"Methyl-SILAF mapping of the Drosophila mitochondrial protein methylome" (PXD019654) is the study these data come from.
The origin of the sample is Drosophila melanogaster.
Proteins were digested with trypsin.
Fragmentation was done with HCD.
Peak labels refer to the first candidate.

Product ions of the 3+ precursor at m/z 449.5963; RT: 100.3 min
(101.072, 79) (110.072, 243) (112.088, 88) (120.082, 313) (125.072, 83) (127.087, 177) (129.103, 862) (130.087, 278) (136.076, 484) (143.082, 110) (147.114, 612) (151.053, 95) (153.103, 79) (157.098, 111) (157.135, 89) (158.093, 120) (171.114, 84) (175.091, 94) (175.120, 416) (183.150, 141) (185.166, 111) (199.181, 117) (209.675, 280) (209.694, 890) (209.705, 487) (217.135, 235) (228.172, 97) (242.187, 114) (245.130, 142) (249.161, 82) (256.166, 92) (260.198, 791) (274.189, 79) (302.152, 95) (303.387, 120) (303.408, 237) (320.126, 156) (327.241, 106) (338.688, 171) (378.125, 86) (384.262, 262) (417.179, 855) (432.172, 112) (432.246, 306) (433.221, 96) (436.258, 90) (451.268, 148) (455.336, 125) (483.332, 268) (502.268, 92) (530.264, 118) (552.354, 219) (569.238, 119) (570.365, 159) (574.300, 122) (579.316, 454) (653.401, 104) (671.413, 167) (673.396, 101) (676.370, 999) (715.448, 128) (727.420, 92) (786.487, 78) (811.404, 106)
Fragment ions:
147.114	y1
260.198	y2
432.246	y4
579.316	y5
676.370	y6
338.688	y6(2+)
228.172	b2
327.241	b3
384.262	b4
483.332	b5
570.365	b6
671.413	b7
129.103	y1-H2O
130.087	y1-NH3
242.187	y2-H2O
552.354	b6-H2O
653.401	b7-H2O
455.336	a5
256.166	int. VVG
302.152	int. PFG
320.126	int. FGD
417.179	int. PFGD
530.264	int. PFGDI
120.082	immonium F
Peptide: KVVGVSTPFGDIK
Match confidence: almost certain
Other candidates: none found
Mods: none; Elemental formula: C62H103N15O18; Calculated mass: 1345.7606 Da; Intensity explained: 54%; Cleavages seen: 10 of 12; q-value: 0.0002; Order not shown by the fragments: K1-V2, G10-D11